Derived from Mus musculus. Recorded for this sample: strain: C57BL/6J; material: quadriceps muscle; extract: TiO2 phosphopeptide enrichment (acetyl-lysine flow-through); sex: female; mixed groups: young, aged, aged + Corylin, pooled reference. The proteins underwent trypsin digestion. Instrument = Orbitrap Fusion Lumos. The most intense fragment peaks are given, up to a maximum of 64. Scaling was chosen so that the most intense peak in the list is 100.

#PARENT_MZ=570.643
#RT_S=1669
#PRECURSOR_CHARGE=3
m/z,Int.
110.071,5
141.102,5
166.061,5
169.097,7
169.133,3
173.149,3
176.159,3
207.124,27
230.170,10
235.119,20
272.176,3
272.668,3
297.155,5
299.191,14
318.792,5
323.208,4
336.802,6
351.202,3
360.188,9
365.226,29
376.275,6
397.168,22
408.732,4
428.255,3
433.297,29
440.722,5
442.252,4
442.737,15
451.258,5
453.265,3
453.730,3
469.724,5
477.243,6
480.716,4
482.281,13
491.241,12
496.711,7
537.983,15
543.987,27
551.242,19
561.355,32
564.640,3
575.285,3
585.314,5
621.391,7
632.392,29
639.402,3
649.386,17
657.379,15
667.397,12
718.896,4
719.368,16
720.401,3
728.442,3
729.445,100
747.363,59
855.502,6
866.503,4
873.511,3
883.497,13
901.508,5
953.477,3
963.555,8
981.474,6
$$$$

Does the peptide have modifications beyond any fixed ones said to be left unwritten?
The answer is yes: a TMT 6/10/11-plex tag on the N-terminus, phosphorylation on S1 and a TMT 6/10/11-plex tag on K12.

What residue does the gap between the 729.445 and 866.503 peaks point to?
Gap of 137.058 observed, consistent with residue mass 137.059 for histidine (H).

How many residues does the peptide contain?
Number of residues: 12.

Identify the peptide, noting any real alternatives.
[TMT6plex]-S[Phospho]PGPVPHPAQGK[TMT6plex]
Confidence: 99%

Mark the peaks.
H immonium = 110.071, int PA-CO = 141.102, int PA = 169.097, int PH-CO = 207.124, cleaved tag = 230.170, int PH = 235.119, y3-NH3 2+ = 272.668, int PAQ = 297.155, int PGPV = 351.202, y5 2+ = 365.226, y1 = 376.275, b1 = 397.168, y2 = 433.297, b7-H3PO4 2+ = 442.252, b3-H3PO4 = 453.265, y7 2+ = 482.281, b7 2+ = 491.241, precursor-H3PO4 3+ = 537.983, b3 = 551.242, y3 = 561.355, precursor-H2O 3+ = 564.640, b9 2+ = 575.285, int PGPVPH = 585.314, y4 = 632.392, b5-H3PO4 = 649.386, y11 2+ = 657.379, a5 = 719.368, y5 = 729.445, b5 = 747.363, y6 = 866.503, b7-H3PO4 = 883.497, a7 = 953.477, y7 = 963.555, b7 = 981.474

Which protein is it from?
Calpain-3 (Capn3, Q64691), residues 19 to 30.

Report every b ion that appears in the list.
b1, b3, b5, b7 and b9.

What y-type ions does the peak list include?
y1, y2, y3, y4, y5, y6, y7 and y11.

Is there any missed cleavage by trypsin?
The peptide contains none.